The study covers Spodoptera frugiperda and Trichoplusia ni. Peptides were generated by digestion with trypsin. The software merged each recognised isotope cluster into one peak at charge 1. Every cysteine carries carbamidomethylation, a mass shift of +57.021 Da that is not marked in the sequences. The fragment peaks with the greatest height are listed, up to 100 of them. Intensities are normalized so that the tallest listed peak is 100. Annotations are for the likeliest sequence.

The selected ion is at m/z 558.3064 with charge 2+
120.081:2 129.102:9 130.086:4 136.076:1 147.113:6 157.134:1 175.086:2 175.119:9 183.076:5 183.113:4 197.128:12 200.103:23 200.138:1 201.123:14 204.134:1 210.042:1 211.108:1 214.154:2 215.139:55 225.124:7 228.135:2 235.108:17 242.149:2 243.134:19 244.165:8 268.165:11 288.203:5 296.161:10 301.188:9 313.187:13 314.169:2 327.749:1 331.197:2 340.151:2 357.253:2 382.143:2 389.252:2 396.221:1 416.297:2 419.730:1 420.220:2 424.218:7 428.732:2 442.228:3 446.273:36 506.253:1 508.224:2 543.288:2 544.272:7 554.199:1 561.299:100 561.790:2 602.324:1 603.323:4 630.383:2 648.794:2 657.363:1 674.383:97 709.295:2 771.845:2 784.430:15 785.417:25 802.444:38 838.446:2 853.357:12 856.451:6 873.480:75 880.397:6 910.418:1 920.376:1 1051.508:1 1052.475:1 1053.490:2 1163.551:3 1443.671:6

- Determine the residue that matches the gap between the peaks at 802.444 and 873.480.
  The gap is 71.036, which matches alanine (A), residue mass 71.037.

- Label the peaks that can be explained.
  y1 at 175.119, y2 at 288.203, y3 at 389.252, y4 at 446.273, y5 at 561.299, y6 at 674.383, y7 at 802.444, y8 at 873.480, b2 at 243.134, b3 at 314.169, b4 at 442.228, y5-H2O at 543.288, y5-NH3 at 544.272, y6-NH3 at 657.363, y7-H2O at 784.430, y7-NH3 at 785.417, y8-NH3 at 856.451, y8-NH3 2+ at 428.732, b2-H2O at 225.124, b3-H2O at 296.161, b4-H2O at 424.218, a2 at 215.139, int AQ at 200.103, int QL-CO at 214.154, int QL at 242.149, int LAQ at 313.187

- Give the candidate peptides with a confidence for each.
  ELAQLN[Deamidated]GTLR [almost certain, 99%]

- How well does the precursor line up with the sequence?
  m/z calculated: 558.3064. Resulting error: 0.0 ppm.

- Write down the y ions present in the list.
  y1, y2, y3, y4, y5, y6, y7 and y8.

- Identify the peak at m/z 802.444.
  For m/z 802.444, the assignment is y7: the last 7 residues (QLNGTLR), charge 1+.